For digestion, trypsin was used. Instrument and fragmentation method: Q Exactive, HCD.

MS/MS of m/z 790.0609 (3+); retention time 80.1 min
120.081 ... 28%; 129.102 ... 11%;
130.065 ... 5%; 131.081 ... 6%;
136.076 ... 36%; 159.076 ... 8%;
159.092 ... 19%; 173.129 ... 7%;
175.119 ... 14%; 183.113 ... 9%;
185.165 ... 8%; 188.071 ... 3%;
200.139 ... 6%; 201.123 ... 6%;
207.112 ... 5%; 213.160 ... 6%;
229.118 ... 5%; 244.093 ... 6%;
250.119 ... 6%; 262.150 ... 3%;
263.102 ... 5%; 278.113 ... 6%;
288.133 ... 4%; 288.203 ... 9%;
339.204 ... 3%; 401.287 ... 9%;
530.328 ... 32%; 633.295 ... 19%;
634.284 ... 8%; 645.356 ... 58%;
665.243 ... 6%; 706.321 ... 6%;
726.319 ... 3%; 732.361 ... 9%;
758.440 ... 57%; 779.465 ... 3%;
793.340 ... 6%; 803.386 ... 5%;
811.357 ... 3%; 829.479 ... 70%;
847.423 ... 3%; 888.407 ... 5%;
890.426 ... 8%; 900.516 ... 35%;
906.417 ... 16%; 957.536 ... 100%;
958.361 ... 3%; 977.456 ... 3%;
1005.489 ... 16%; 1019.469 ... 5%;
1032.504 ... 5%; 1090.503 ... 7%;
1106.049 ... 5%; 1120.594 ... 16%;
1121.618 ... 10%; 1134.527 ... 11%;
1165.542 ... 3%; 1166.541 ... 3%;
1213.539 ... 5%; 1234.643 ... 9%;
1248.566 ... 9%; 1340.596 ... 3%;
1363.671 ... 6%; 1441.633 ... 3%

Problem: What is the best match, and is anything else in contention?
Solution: {"ASFDDEKLVENYGAALDEILR": "near certain"}

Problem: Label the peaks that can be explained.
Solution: 120.081 -> imm F, 131.081 -> a2, 136.076 -> imm Y, 159.076 -> b2, 175.119 -> y1, 185.165 -> internal LV-CO, 201.123 -> internal VE-CO, 213.160 -> internal LV, 229.118 -> internal VE, 244.093 -> internal EN, 250.119 -> internal NY-CO, 263.102 -> internal FD, 278.113 -> internal NY, 288.133 -> b3-H2O, 288.203 -> y2, 401.287 -> y3, 530.328 -> y4, 645.356 -> y5, 665.243 -> b6, 706.321 -> b12 2+, 726.319 -> b13-NH3 2+, 758.440 -> y6, 793.340 -> b7, 829.479 -> y7, 888.407 -> b8-H2O, 900.516 -> y8, 906.417 -> b8, 957.536 -> y9, 1005.489 -> b9, 1120.594 -> y10, 1134.527 -> b10, 1234.643 -> y11, 1248.566 -> b11, 1363.671 -> y12

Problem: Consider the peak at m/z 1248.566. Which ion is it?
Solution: Ion: b11. m/z: 1248.566. Corresponds to the first 11 residues (ASFDDEKLVEN), charge 1+.

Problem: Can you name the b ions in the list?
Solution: b2, b6, b7, b8, b9, b10, b11 and b12.